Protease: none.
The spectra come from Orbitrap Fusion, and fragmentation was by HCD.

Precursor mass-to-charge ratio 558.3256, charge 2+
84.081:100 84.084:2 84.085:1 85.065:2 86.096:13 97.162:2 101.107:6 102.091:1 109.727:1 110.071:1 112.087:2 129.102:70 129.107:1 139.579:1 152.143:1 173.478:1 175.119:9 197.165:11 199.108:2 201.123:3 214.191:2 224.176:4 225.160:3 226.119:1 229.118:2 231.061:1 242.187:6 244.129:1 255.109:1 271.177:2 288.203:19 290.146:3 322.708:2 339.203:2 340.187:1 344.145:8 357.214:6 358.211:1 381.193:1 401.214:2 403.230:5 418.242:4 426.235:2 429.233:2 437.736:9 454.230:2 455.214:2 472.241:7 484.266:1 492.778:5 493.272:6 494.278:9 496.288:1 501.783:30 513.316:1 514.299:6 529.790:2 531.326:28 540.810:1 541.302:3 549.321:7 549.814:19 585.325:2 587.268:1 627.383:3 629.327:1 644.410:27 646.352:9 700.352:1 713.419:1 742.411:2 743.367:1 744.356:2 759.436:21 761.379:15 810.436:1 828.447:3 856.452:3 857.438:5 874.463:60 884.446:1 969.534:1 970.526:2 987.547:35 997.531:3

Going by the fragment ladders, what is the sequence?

The neutral mass is 1114.637 Da for the 2+ precursor at m/z 558.3256.

y ions read from the C-terminal end; the starting point is water plus a proton (19.018):
y2 288.203: +269.185 = tentatively L/I + R, order unknown
y3 403.230: +115.027 = D
y4 531.326: +128.096 = K
y5 644.410: +113.084 = L/I
y6 759.436: +115.026 = D
y7 874.463: +115.027 = D
y8 987.547: +113.084 = L/I
Taking the last y ion from MH+ leaves 128.10 = K

With a proton (1.007) as the starting point, the b ladder from the N-terminus reads:
b2 242.187: +241.180 = tentatively K + L/I, order unknown
b3 357.214: +115.027 = D
b4 472.241: +115.027 = D
b5 585.325: +113.084 = L/I
b6 713.419: +128.094 = K
b7 828.447: +115.028 = D
Difference between MH+ less water and the last b ion: 269.19 = tentatively L/I + R, order unknown

These singly charged ions give only part of the sequence: KLDDLKD[269.185]. Any L could be I.

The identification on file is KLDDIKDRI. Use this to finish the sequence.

RI accounts for the 269.185 gap (calc. 269.185).
Whole peptide: calculated 1114.635 Da, measured 1114.637.

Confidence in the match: very strong
Assigned peaks: 84.081 (Imm-K-NH3); 874.463 (y7); 987.547 (y8); 531.326 (y4); 644.410 (y5); 759.436 (y6); 549.814 (precursor-NH3^2); 288.203 (y2); 86.096 (Imm-L/I); 494.278 (y8^2); 437.736 (y7^2); 344.145 (internal LDD); 549.321 (precursor-H2O^2); 472.241 (b4); 357.214 (b3); 101.107 (a1); 242.187 (b2); 514.299 (y4-NH3); 857.438 (y7-NH3); 492.778 (b8^2); 403.230 (y3); 224.176 (b2-H2O); 828.447 (b7); 856.452 (y7-H2O); 225.160 (b2-NH3); 627.383 (y5-NH3); 201.123 (internal LD-CO); 742.411 (y6-NH3); 214.191 (a2); 585.325 (b5); 271.177 (y2-NH3); 970.526 (y8-NH3); 112.087 (Imm-R-NH3); 455.214 (b4-NH3); 339.203 (b3-H2O); 229.118 (internal LD); 454.230 (b4-H2O); 322.708 (y5^2); 810.436 (b7-H2O); 513.316 (y4-H2O); 484.266 (b8-NH3^2); 713.419 (b6); 969.534 (y8-H2O); 231.061 (internal DD); 244.129 (internal KD); 340.187 (b3-NH3)